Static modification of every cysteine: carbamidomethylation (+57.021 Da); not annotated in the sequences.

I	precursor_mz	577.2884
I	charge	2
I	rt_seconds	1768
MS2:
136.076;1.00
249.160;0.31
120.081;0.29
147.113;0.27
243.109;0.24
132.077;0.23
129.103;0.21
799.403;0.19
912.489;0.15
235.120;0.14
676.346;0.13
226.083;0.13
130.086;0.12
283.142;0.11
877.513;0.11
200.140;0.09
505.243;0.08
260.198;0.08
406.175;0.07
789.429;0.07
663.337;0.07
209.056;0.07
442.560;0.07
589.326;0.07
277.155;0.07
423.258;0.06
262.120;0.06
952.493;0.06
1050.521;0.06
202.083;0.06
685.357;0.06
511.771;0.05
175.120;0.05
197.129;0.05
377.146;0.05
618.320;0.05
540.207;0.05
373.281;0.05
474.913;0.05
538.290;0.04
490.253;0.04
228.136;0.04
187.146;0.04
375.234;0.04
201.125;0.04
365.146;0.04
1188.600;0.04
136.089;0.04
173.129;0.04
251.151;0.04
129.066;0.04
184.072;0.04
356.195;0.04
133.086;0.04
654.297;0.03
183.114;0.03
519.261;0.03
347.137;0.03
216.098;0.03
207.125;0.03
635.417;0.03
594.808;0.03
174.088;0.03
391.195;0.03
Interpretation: NSYLWDTVR
Reliability: very high
Mods: none; Calculated mass: 1152.5564 Da; Mass error: +5.1 ppm; Intensity explained: 26%; Bonds covered: 5 of 8; Precursor neutral mass: 1152.562 Da; Residues the ladder does not order: N1-S2, W5-D6, T7-V8
Assigned peaks: 175.120 [y1]; 375.234 [y3]; 676.346 [y5]; 789.429 [y6]; 952.493 [y7]; 202.083 [b2]; 365.146 [b3]; 184.072 [b2-H2O]; 347.137 [b3-H2O]; 174.088 [a2]; 136.076 [Y immonium]
Looks chimeric with: YINQYVIIK, charge 2, m/z 577.34; its peaks: 147.113 [y1]; 260.198 [y2]; 277.155 [b2]; 373.281 [y3]; 519.261 [b4]; 635.417 [y5]; 877.513 [y7]

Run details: Sample conditions: organism: Plasmodium falciparum; strain: NF54; extract: streptavidin pull-down of biotinylated proteins; method: nanoLC-MS/MS Orbitrap Exploris 480 DDA positive mode. Peptides were produced with trypsin as the protease. The data were collected using HCD fragmentation.